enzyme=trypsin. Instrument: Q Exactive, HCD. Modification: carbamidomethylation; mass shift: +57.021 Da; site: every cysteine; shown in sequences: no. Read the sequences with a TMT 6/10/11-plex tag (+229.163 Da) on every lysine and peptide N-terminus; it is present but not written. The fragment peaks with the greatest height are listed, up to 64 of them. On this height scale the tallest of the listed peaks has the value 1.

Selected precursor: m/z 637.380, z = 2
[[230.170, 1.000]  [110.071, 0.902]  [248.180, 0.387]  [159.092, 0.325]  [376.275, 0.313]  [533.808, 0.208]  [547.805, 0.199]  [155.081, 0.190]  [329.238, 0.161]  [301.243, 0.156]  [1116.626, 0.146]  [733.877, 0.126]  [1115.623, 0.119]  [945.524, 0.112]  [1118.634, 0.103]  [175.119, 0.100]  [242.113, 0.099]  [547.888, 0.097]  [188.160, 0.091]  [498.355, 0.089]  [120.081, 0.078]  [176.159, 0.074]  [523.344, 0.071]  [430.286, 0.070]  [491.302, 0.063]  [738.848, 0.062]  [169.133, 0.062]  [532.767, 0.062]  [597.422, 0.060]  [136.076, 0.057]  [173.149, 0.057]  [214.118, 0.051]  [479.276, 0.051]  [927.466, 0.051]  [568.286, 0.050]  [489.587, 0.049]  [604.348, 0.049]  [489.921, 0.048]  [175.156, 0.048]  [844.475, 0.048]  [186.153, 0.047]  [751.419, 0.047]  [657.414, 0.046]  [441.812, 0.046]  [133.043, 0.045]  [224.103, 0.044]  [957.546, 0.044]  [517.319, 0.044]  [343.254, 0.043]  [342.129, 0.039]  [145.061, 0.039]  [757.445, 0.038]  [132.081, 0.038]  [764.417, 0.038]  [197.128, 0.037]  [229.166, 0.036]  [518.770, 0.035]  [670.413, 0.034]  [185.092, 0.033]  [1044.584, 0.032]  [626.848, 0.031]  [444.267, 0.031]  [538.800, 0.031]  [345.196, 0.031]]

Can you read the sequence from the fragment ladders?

The precursor sits at m/z 637.380 with charge 2+, so the neutral mass is 1272.745 Da.

y ions: C-terminus first, starting mass water plus a proton (19.018):
y1 376.275: +357.257 = K(+229.16)
y2 523.344: +147.069 = F
y3 670.413: +147.069 = F
y4 757.445: +87.032 = S
y5 844.475: +87.030 = S
y6 945.524: +101.049 = T
Remainder from the last y ion to MH+: 328.23 = V with the terminal +229.16

b series, read from the N-terminus, beginning at a proton (1.007):
b1 329.238: +328.231 = V with the terminal +229.16
b2 430.286: +101.048 = T
b3 517.319: +87.033 = S
b4 604.348: +87.029 = S
b5 751.419: +147.071 = F
Remainder from the last b ion to MH+ minus water: 504.32 = perhaps F + K(+229.16) (order unknown)

Calculated mass 1272.748 Da; matched peptide VTSSFFK.

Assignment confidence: high
Peak annotations:
120.081 → F immonium
230.170 → tag ion
301.243 → a1
329.238 → b1
376.275 → y1
430.286 → b2
517.319 → b3
523.344 → y2
604.348 → b4
670.413 → y3
751.419 → b5
757.445 → y4
844.475 → y5
945.524 → y6